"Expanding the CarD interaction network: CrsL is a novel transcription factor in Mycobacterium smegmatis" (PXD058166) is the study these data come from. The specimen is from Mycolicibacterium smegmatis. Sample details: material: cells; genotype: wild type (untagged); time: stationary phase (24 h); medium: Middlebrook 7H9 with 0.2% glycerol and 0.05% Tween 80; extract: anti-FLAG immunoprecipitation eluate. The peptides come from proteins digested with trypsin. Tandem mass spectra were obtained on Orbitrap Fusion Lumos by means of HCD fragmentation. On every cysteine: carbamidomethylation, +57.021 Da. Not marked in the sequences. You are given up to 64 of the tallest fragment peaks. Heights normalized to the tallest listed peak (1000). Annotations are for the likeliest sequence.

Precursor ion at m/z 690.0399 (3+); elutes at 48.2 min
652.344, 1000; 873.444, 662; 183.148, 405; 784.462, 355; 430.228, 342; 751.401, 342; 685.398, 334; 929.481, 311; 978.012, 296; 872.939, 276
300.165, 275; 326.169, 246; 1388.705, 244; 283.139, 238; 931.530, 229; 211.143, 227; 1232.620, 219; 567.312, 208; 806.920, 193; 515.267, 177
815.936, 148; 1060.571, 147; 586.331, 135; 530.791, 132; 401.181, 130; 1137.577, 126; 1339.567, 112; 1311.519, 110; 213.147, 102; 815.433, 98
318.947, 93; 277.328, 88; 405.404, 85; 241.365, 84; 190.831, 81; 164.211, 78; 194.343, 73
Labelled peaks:
430.23  y(4)
586.33  y(5)
685.40  y(6)
784.46  y(7)
931.53  y(8)
1060.57  y(9)
530.79  y(9)²⁺
1232.62  y(11)
1388.71  y(13)
751.40  y(14)²⁺
815.43  y(15)²⁺
872.94  y(16)²⁺
929.48  y(17)²⁺
978.01  y(18)²⁺
652.34  y(18)³⁺
211.14  b(2)
567.31  b(5)
1137.58  b(11)
806.92  y(15)-NH3²⁺
183.15  a(2)
326.17  int PID
815.94  y(15)²⁺ iso1
Assignment: IPIDQLGVGDEFVVRPGEK [99%]
Modifications: none; Theoretical neutral mass: 2067.1001 Da; Precursor error: -1.1 ppm; Bond coverage: 13 of 18; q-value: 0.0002; Source protein: Cation-transporting P-type ATPase B (MSMEG_5014, A0R277); Location: 254-272